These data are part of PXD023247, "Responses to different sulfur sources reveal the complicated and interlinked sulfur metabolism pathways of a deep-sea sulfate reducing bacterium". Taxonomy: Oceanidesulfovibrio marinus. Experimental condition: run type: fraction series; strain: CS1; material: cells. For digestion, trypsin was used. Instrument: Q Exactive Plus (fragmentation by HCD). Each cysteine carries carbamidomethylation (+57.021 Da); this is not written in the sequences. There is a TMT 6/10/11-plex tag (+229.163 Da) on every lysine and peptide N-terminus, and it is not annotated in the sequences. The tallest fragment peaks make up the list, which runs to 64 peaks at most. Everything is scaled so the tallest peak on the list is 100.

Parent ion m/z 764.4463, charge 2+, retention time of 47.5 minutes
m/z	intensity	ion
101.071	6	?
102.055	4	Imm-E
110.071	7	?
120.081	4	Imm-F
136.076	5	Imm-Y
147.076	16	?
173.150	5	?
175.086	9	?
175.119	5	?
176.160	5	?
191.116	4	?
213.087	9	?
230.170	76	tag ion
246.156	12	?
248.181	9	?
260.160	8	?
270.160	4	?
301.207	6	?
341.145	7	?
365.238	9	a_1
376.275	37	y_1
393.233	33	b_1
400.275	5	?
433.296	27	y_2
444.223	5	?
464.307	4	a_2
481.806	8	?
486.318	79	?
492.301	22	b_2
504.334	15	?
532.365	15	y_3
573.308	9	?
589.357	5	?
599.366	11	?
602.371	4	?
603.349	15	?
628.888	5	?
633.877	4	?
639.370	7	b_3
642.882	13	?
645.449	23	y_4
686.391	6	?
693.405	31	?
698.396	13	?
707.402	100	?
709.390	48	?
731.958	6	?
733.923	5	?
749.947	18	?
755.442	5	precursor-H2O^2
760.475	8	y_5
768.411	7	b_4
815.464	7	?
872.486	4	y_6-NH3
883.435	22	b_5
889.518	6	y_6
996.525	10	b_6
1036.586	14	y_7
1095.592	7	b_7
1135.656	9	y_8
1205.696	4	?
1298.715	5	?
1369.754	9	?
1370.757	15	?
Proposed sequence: YVFEDIVGK
How sure: 0.99
Modifications: only the fixed ones; Theoretical neutral mass: 1526.8750 Da; Explained intensity: 39%; Taxon: Oceanidesulfovibrio marinus; Precursor neutral mass: 1526.878 Da